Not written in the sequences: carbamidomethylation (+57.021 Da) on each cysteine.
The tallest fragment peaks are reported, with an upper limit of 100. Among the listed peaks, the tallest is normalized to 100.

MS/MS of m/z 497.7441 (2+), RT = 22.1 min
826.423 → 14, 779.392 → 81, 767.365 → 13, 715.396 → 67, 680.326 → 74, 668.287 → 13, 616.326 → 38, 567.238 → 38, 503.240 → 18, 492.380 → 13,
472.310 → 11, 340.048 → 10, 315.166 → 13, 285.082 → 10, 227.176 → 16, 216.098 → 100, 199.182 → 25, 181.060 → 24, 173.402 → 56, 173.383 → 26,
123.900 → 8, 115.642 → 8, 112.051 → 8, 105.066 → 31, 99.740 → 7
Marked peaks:
- 216.098: b2
- 315.166: b3
- 503.240: y4-CH4SO
- 567.238: y4
- 616.326: y5-CH4SO
- 680.326: y5
- 715.396: y6-CH4SO
- 779.392: y6
Shortlist:
  SQVLNM[+15.9949]MR - 0.45
  SQVLNMM[+15.9949]R - 0.45
The doubt is over which residue is modified.
Protein: Glutathione import ATP-binding protein GsiA (gsiA1, A0A0D8FYT6)
Protein positions: 531-538
Organism: Ferrimicrobium acidiphilum
Measured neutral mass: 993.474 Da

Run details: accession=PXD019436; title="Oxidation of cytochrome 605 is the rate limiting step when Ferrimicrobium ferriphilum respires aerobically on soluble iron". The sample was taken from Ferrimicrobium acidiphilum DSM 19497. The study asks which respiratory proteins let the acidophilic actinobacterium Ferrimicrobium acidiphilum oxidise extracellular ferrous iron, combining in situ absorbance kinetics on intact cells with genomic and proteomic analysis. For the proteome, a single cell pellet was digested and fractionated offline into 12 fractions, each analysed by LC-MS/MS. Conditions of this sample: run type: fraction series; strain: DSM 19497; material: cells; fraction: basic reverse phase fraction 09. Peptides were produced with trypsin as the protease. MS/MS on Orbitrap Fusion, fragmentation by HCD.